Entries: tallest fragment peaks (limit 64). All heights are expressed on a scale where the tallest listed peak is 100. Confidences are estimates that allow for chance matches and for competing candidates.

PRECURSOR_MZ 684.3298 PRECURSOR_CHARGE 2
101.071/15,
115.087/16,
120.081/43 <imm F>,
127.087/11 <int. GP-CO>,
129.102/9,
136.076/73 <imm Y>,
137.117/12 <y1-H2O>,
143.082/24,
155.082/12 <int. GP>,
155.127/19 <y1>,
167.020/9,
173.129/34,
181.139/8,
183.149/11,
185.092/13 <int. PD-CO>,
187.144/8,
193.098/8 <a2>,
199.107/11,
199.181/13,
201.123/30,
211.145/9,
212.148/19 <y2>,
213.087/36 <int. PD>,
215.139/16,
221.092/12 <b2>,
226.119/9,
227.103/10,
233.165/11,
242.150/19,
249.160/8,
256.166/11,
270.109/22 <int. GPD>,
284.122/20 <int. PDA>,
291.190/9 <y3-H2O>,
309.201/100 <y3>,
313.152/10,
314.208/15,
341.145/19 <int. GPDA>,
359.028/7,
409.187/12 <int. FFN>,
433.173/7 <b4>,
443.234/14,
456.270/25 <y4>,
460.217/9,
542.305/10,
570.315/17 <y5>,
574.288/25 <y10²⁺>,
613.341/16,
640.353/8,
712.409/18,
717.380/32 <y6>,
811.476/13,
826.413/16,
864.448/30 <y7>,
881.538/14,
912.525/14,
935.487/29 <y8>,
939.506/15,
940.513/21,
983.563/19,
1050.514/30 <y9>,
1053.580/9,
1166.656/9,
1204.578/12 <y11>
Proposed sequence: YGPDAFFNFPGK(+8.01) (prob. 99%)
PTMs: a heavy SILAC label on K12 | Monoisotopic mass: 1366.6437 Da | Precursor error: +1.0 ppm | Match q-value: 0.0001 | Protein match: Lipopolysaccharide-responsive and beige-like anchor protein (LRBA, P50851) | Protein positions: 201-212 | Precursor neutral mass: 1366.645 Da | Residues whose order the peaks leave open: none

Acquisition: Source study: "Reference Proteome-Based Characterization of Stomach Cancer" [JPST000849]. Species: Homo sapiens. Sample details: strain: SNU-1; material: cells; health: stomach cancer; fraction: fraction 7. Proteins were proteolysed with trypsin. Mass spectrometer: Q Exactive. Fragmentation method: HCD.